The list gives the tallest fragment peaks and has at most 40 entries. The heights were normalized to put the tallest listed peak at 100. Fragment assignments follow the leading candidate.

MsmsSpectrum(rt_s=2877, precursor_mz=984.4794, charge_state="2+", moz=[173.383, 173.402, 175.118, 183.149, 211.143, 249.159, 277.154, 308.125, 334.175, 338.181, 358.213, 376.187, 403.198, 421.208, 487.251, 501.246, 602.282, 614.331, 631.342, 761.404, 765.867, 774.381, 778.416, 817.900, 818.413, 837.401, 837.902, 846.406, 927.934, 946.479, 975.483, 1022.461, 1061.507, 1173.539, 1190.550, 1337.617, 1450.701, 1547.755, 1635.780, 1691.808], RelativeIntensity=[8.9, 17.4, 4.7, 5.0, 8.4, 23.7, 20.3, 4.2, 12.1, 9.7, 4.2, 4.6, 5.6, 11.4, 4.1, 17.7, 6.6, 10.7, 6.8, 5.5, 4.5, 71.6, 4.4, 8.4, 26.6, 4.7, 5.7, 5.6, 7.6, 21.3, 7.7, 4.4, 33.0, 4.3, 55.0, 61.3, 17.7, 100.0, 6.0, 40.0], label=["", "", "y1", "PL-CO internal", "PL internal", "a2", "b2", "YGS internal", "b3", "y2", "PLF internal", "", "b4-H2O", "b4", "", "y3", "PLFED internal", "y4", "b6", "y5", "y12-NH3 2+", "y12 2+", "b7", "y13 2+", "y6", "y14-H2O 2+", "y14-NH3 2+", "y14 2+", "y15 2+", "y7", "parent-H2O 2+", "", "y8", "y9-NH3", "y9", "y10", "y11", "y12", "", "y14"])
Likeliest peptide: IYGSPLFEDQGFLYYR
Estimated confidence: almost certain, 99%
PTMs: none
Molecular formula: C95H130N20O26
Theoretical neutral mass: 1966.9465 Da
Mass error: -1.2 ppm
Bond coverage: 15 of 15
Protein's organism: Ferrimicrobium acidiphilum
Neutral mass: 1966.944 Da

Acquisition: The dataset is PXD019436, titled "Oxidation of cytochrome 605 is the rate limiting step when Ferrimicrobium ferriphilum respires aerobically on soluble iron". The biological source of the sample is Ferrimicrobium acidiphilum DSM 19497. Experimental condition: run type: fraction series; strain: DSM 19497; material: cells; fraction: basic reverse phase fraction 02. The peptides result from digestion with trypsin. MS2 spectra: HCD, acquired on Orbitrap Fusion.